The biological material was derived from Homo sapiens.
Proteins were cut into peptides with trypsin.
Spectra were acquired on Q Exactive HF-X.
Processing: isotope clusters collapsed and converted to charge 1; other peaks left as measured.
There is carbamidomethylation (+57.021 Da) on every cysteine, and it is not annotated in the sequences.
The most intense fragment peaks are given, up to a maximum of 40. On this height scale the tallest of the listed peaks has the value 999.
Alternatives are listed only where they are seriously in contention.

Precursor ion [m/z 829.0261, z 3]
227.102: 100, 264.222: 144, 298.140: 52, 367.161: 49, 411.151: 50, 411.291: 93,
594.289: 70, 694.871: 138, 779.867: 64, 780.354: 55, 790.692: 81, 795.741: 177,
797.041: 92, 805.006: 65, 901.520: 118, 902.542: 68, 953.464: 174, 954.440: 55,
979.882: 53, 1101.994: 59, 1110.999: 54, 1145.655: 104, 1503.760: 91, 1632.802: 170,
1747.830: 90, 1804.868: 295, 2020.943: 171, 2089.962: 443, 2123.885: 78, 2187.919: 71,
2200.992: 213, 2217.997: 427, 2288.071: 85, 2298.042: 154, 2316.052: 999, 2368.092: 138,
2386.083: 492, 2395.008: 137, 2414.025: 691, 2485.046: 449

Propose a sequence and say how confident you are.
APES(+79.97)DTGDEDQDQER(+6.02)DTVFLK(+4.03)
Posterior probability: 0.98

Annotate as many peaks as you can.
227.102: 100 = internal PE, 264.222: 144 = y2, 298.140: 52 = b3, 367.161: 49 = b4-H3PO4, 411.151: 50 = n/a, 411.291: 93 = y3,
594.289: 70 = n/a, 694.871: 138 = y11++, 779.867: 64 = n/a, 780.354: 55 = n/a, 790.692: 81 = n/a, 795.741: 177 = n/a,
797.041: 92 = n/a, 805.006: 65 = n/a, 901.520: 118 = n/a, 902.542: 68 = n/a, 953.464: 174 = y16++, 954.440: 55 = n/a,
979.882: 53 = n/a, 1101.994: 59 = n/a, 1110.999: 54 = n/a, 1145.655: 104 = y9, 1503.760: 91 = y12, 1632.802: 170 = y13,
1747.830: 90 = y14, 1804.868: 295 = y15, 2020.943: 171 = y17, 2089.962: 443 = y18-H3PO4, 2123.885: 78 = b19-H3PO4, 2187.919: 71 = y18,
2200.992: 213 = n/a, 2217.997: 427 = n/a, 2288.071: 85 = n/a, 2298.042: 154 = n/a, 2316.052: 999 = y20-H3PO4, 2368.092: 138 = n/a,
2386.083: 492 = n/a, 2395.008: 137 = n/a, 2414.025: 691 = y20, 2485.046: 449 = n/a